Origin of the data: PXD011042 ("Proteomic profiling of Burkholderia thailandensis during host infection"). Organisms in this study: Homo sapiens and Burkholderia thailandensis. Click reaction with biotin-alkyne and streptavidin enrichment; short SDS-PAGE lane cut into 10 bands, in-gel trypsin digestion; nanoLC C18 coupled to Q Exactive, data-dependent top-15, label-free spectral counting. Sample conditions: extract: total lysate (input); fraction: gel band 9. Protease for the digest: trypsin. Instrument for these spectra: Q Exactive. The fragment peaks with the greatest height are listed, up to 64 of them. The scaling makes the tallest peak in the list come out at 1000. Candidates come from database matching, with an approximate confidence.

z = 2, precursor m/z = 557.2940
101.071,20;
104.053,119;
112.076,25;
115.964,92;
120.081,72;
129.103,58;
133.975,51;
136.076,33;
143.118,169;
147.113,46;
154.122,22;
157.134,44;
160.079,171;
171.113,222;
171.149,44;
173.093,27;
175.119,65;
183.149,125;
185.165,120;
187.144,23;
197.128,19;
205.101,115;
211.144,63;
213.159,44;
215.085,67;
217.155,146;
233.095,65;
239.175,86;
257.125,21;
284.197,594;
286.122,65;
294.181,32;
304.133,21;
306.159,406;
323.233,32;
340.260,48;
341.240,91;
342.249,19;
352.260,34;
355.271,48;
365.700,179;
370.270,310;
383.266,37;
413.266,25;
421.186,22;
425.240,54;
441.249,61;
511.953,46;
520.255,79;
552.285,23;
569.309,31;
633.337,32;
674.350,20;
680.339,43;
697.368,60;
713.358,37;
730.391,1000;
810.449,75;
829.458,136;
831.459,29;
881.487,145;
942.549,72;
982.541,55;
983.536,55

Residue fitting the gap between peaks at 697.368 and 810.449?
Difference 113.081, in line with leucine or isoleucine (L/I) (residue mass 113.084).

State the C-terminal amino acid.
Lysine [K].

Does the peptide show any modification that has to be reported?
No modification to report.

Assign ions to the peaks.
147.113 = y1+ +K, 294.181 = y2+ +F, 441.249 = y3+ +F, 569.309 = y4+ +Q, 697.368 = y5+ +Q, 810.449 = y6+ +I, 881.487 = y7+ +A, 982.541 = y8+ +T, 233.095 = b2+ +MT, 304.133 = b3+ +A, 129.103 = y1-H2O+, 552.285 = y4-NH3+, 680.339 = y5-NH3+, 215.085 = b2-H2O+, 286.122 = b3-H2O+, 205.101 = a2+, 101.071 = imm. Q, 104.053 = imm. M, 120.081 = imm. F, 983.536 = y8+ 13C

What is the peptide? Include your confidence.
MTAIQQFFK [99%]

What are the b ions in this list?
b2 and b3.

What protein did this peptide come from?
NADH-quinone oxidoreductase subunit I (nuoI, Q2SZM7, Burkholderia thailandensis), residues 1 to 9.

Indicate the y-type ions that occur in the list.
y1, y2, y3, y4, y5, y6, y7 and y8.

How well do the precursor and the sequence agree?
The error is +4.1 ppm relative to the theoretical m/z of 557.2917.